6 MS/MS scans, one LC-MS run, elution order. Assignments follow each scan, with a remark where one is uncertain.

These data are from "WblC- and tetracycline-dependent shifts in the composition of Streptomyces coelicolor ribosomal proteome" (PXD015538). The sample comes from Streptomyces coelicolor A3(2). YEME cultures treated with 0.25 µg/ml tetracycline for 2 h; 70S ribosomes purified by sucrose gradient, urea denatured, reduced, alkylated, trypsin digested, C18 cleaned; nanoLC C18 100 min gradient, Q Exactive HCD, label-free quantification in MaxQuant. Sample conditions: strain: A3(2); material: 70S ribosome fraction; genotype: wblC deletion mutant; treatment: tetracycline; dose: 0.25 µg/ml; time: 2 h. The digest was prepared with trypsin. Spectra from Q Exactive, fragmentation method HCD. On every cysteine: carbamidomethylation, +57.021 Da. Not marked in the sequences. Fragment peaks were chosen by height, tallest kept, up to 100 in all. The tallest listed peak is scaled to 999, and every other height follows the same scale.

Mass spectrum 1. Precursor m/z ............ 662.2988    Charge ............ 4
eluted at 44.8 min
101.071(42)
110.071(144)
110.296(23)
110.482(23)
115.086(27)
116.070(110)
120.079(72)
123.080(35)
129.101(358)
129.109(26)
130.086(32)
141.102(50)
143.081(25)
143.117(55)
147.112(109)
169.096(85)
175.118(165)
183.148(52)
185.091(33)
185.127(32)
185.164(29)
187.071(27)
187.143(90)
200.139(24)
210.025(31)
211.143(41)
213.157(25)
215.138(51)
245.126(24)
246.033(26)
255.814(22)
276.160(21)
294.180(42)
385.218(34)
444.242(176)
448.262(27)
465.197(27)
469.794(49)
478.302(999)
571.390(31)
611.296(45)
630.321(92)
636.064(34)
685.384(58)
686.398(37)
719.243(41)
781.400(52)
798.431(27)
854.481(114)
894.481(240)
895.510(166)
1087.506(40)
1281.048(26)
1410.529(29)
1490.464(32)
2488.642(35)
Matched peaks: none made
Top candidate: unknown

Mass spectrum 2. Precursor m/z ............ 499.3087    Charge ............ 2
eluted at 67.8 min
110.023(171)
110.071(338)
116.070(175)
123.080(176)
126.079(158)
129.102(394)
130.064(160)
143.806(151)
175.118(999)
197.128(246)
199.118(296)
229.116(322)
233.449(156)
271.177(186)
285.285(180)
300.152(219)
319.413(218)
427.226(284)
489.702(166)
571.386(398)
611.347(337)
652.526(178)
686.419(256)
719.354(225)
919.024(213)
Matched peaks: none made
Top candidate: none found

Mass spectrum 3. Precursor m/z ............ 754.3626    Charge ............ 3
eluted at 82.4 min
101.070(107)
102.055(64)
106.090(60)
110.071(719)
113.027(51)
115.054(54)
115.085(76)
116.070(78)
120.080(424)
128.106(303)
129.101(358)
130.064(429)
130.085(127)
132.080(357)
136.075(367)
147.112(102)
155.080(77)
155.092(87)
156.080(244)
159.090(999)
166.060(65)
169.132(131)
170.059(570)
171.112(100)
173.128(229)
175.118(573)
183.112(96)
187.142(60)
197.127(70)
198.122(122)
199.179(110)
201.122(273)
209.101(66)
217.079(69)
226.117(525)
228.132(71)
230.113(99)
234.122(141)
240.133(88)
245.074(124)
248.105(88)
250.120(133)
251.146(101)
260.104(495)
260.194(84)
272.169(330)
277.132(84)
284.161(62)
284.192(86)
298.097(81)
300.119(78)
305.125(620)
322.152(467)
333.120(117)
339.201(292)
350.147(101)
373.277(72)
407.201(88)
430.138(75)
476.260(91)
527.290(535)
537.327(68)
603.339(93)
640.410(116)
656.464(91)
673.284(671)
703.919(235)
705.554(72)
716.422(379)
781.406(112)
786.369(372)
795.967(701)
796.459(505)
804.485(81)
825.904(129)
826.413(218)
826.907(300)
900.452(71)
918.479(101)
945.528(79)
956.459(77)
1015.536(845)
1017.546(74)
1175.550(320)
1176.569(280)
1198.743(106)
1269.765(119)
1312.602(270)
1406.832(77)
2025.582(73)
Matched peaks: 175.118 (y1), 603.339 (y5), 716.422 (y6), 918.479 (y8), 1015.536 (y9), 1175.550 (y10), 1312.602 (y11), 825.904 (y14(2+)), 956.459 (y16(2+)), 350.147 (b2), 900.452 (y8-18), 322.152 (a2), 339.201 (internal PQL), 101.070 (imm(Q)), 102.055 (imm(E)), 110.071 (imm(H)), 120.080 (imm(F)), 136.075 (imm(Y)), 159.090 (imm(W)), 826.413 (y14(2+) 13C)
Top candidate: WYNFPQLHCPSDLSVLER 0.90

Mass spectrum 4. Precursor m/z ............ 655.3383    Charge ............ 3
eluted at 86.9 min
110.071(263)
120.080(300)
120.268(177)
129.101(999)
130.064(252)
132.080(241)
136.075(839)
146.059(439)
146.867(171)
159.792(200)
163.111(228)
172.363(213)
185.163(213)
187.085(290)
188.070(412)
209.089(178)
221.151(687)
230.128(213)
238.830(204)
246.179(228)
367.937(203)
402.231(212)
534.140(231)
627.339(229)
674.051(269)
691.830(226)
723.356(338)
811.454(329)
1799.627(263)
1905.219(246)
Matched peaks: none made
Top candidate: not identified

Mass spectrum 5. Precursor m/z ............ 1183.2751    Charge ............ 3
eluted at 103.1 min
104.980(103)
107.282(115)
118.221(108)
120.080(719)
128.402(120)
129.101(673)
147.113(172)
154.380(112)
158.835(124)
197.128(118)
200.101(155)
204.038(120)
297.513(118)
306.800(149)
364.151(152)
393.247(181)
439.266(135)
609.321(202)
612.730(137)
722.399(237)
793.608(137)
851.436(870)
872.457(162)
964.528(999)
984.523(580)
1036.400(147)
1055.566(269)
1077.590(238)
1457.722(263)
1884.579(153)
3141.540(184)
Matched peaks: none made
Top candidate: none found

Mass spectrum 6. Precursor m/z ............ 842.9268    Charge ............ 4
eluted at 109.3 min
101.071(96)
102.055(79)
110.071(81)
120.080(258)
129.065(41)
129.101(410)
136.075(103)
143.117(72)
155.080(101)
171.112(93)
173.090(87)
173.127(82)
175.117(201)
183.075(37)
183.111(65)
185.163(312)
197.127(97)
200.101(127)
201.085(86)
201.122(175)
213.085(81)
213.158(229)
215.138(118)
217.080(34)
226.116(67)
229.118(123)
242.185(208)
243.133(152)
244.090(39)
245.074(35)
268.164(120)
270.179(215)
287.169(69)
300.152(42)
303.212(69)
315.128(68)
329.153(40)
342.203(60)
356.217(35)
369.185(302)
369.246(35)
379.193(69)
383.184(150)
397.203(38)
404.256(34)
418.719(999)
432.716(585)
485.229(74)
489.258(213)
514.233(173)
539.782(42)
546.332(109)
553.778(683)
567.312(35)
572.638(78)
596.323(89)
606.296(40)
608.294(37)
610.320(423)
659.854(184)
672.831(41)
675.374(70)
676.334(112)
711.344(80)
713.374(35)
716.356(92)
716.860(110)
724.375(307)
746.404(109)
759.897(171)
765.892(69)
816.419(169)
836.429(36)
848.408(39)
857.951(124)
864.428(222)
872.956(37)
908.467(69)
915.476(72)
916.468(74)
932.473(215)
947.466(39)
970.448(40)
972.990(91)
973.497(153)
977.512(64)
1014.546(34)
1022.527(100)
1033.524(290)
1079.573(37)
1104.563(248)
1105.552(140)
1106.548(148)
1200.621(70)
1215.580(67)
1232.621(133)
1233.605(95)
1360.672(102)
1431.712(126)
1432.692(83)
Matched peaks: none made
Top candidate: unassigned